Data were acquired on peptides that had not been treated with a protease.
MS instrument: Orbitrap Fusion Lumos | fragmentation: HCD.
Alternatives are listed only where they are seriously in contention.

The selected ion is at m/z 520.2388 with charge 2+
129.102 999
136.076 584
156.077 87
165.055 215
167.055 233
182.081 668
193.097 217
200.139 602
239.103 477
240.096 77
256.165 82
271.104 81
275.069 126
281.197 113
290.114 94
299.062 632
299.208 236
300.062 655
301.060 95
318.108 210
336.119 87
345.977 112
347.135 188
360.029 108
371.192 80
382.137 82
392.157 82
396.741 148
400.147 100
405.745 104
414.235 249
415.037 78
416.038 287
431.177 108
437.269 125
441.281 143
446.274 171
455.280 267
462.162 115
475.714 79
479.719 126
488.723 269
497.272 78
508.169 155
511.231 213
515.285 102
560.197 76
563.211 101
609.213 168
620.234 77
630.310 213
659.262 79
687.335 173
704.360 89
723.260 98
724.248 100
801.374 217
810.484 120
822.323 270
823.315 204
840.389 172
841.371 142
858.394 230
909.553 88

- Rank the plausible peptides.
  AKVDTDGNGY [99%]

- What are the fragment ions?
  Imm-Y 136.076, y1 182.081, b2 200.139, y2 239.103, b3-H2O 281.197, b3 299.208, y3-NH3 336.119, y4-H2O 392.157, b4 414.235, internal-VDTD 431.177, y9-H2O++ 475.714, b5-H2O 497.272, y5-NH3 508.169, prec-H2O++ 511.231, b5 515.285, y6-NH3 609.213, b6 630.310, b7 687.335, y7-H2O 723.260, y7-NH3 724.248, b8 801.374, y8-H2O 822.323, y8-NH3 823.315, b9-H2O 840.389, b9-NH3 841.371, b9 858.394

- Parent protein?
  Plastin-2 (LCP1, P13796), residues 19 to 28.

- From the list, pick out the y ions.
  y1 and y2.

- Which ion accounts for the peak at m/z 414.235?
  The identity of the m/z 414.235 peak is b4: the first 4 residues (AKVD), charge 1+.